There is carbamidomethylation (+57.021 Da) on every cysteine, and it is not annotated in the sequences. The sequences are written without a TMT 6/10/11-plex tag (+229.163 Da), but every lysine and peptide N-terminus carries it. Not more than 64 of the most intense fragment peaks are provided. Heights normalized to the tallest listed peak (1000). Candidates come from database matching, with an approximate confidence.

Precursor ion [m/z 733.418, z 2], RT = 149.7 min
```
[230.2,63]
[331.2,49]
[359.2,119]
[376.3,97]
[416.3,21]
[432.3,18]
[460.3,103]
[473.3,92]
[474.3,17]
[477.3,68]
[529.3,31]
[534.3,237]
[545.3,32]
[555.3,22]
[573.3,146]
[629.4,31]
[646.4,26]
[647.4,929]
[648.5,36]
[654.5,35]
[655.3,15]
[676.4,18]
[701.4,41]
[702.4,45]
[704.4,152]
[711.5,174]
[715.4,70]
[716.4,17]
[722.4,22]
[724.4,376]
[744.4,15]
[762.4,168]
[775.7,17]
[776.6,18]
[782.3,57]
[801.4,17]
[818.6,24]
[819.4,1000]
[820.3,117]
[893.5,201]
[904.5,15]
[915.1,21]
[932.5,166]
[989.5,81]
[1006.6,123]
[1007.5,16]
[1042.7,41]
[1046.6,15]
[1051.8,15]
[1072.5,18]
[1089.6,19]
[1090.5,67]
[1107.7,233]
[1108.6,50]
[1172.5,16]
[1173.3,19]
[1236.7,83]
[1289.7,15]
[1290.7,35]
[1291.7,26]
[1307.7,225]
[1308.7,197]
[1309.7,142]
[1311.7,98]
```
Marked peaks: y1 +K = 376.3; y2 +T = 477.3; y3 +G = 534.3; y4 +L = 647.4; y5 +D = 762.4; y6 +M = 893.5; y7 +L = 1006.6; y8 +T = 1107.7; b1 +E = 359.2; b2 +T = 460.3; b3 +L = 573.3; b4 +M = 704.4; b5 +D = 819.4; b6 +L = 932.5; b7 +G = 989.5; b8 +T = 1090.5; y4-H2O = 629.4; y8-H2O = 1089.6; b3-H2O = 555.3; b5-H2O = 801.4; b8-H2O = 1072.5; a1 = 331.2; a2 = 432.3; a3 = 545.3; p-H2O^2 = 724.4; y4 iso1 = 648.5; b5 iso1 = 820.3; y7 iso1 = 1007.5; y8 iso1 = 1108.6
Best hit: ETLMDLGTK (confidence 99%)
Modified residues: only the fixed ones | Formula: C58[13C]8H114N12[15N]2O20S | Matched intensity: 73% | Precursor neutral mass: 1464.821 Da | Order not fixed by the main ion series: none

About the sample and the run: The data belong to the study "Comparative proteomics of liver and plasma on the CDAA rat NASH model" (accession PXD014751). Taxonomy: Rattus norvegicus. Conditions of this sample: strain: Han Wistar (RjHan:WI); time: 12 weeks on diet; diet: CDAA and CSAA animals mixed in one TMT plex. Enzyme used for proteolysis: trypsin. Fragment spectra were generated by CID and measured on Orbitrap Fusion Lumos. Fragment tolerance: 0.5 m/z.